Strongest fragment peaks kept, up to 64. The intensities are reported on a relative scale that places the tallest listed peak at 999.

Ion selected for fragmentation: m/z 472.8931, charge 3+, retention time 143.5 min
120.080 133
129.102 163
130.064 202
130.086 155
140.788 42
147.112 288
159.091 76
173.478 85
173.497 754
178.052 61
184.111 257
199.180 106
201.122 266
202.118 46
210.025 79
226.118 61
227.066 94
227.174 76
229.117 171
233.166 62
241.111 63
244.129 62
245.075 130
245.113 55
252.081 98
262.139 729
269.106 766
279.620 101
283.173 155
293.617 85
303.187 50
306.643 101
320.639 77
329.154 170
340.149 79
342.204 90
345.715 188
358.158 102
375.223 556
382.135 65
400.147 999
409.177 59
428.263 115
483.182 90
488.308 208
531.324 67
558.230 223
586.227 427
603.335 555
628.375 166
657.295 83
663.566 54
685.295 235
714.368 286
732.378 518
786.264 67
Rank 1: MHMWVEDLLDK (99%)
Elemental formula: C63H97N15O18S2; Monoisotopic mass: 1415.6577 Da; Mass error: -0.2 ppm; Explained intensity: 69%; Taxon: Mus musculus; Observed mass: 1415.657 Da; Stretches of unproven order: M1-H2
Identified fragments: 400.147: b3; 269.106: b2; 262.139: y2; 375.223: y3; 603.335: y5; 732.378: y6; 586.227: b4; 147.112: y1; 714.368: y6-H2O; 201.122: int VE-CO; 685.295: b5; 558.230: a4; 488.308: y4; 229.117: int VE; 129.102: y1-H2O; 130.086: y1-NH3; 245.075: int ED; 199.180: int LL-CO; 358.158: int EDL; 227.066: int ED-H2O; 342.204: int DLL; 293.617: b4(2+); 340.149: int EDL-H2O; 227.174: int LL; 159.091: immonium W; 382.135: b3-H2O; 241.111: a2; 244.129: y2-H2O; 245.113: y2-NH3

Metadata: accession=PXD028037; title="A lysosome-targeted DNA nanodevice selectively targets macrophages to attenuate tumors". The sample material stems from Mus musculus. Digestion of the proteins employed trypsin. Instrument and fragmentation method: Orbitrap Fusion Lumos, HCD.